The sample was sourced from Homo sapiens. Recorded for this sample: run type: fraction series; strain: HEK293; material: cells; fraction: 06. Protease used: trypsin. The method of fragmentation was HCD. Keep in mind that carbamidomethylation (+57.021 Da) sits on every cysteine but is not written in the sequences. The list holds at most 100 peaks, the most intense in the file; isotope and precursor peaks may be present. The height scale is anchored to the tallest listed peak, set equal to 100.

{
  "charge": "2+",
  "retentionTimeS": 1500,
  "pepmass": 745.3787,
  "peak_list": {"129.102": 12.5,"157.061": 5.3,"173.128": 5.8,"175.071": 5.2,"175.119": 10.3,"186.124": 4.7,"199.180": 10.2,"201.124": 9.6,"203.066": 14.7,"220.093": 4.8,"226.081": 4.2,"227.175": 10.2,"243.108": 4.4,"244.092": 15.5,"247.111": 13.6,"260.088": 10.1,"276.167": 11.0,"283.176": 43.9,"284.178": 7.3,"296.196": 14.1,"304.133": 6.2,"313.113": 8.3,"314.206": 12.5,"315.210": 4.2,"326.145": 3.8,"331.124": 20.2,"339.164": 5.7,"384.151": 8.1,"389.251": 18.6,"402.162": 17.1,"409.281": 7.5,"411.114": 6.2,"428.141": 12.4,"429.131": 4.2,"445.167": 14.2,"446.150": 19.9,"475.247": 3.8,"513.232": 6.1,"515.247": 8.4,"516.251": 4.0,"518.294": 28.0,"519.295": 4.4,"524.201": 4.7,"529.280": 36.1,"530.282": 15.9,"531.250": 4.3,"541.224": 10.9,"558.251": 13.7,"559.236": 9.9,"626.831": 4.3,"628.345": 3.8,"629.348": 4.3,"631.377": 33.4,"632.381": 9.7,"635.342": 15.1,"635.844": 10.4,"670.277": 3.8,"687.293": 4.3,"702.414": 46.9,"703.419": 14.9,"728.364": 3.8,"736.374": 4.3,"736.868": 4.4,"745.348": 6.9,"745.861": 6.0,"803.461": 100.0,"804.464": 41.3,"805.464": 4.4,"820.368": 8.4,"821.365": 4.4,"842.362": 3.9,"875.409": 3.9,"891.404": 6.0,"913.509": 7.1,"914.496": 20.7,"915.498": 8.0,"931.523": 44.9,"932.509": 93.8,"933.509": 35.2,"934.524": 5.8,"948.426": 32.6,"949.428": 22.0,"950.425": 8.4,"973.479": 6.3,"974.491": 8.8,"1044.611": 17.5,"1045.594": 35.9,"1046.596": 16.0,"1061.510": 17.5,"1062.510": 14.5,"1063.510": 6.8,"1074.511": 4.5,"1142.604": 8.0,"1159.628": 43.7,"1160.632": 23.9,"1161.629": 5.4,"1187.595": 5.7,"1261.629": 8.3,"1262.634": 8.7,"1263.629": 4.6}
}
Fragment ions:
y1 +R: 175.119
y2 +T: 276.167
y3 +L: 389.251
y4 +E: 518.294
y5 +L: 631.377
y6 +A: 702.414
y7 +T: 803.461
y8 +Q: 931.523
y9 +L: 1044.611
y10 +N[Deamidated]: 1159.628
b2 +SD: 203.066
b3 +Q: 331.124
b4 +N[Deamidated]: 446.150
b5 +L: 559.236
b6 +Q: 687.293
y8-18: 913.509
y8-17: 914.496
y10-17: 1142.604
y11-18^2: 635.342
b3-18: 313.113
b4-18: 428.141
b5-18: 541.224
a2: 175.071
parent-18^2: 736.374
parent-17^2: 736.868
int DQ: 244.092
y4+i: 519.295
y5+i: 632.381
y11-18^2+i: 635.844
y6+i: 703.419
y7+i: 804.464
y7+2i: 805.464
y8-17+i: 915.498
y10+i: 1160.632
y10+2i: 1161.629
Call: SDQN[Deamidated]LQTALELTR (0.95)
Formula: C61H104N18O25
Mass error: +0.6 ppm
Backbone bonds with an ion: 11 of 12
Protein's organism: Homo sapiens
Neutral mass: 1488.743 Da
Order not shown by the fragments: S1-D2